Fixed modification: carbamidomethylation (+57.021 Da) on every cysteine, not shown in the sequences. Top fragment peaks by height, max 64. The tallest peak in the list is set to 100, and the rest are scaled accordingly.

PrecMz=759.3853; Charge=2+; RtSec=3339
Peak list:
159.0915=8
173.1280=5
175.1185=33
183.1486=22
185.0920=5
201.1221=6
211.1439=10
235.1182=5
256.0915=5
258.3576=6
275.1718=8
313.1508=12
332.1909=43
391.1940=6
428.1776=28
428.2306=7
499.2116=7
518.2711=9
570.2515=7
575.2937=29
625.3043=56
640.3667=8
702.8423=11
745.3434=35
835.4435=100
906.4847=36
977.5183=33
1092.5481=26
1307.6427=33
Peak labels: 175.1185 y1; 391.1940 y3; 625.3043 y5; 835.4435 y7; 906.4847 y8; 977.5183 y9; 1092.5481 y10; 1307.6427 y12; 702.8423 y13++; 211.1439 b2; 183.1486 a2; 185.0920 int. PS; 235.1182 int. PH; 313.1508 int. PSQ; 428.1776 int. PSQD; 499.2116 int. PSQDA; 570.2515 int. PSQDAA
Call: LPSQDAAPLPHTDR
ID confidence: 99%
Formula: C65H104N20O22
Theoretical neutral mass: 1516.7634 Da
Precursor mass error: -4.8 ppm
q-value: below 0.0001
Measured neutral mass: 1516.756 Da
Order taken from the database: S3-Q4, P8-L9, P10-H11, T12-D13

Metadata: Species in the dataset: Alteromonas macleodii and Ruegeria pomeroyi DSS-3. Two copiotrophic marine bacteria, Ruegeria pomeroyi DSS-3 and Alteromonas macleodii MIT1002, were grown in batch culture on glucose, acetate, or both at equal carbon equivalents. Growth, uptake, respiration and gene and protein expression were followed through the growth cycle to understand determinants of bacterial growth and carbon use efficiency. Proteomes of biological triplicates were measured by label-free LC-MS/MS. Sample details: strain: DSS-3; material: cells; medium: acetate. Proteolytic enzyme: trypsin. Instrument = Orbitrap Fusion.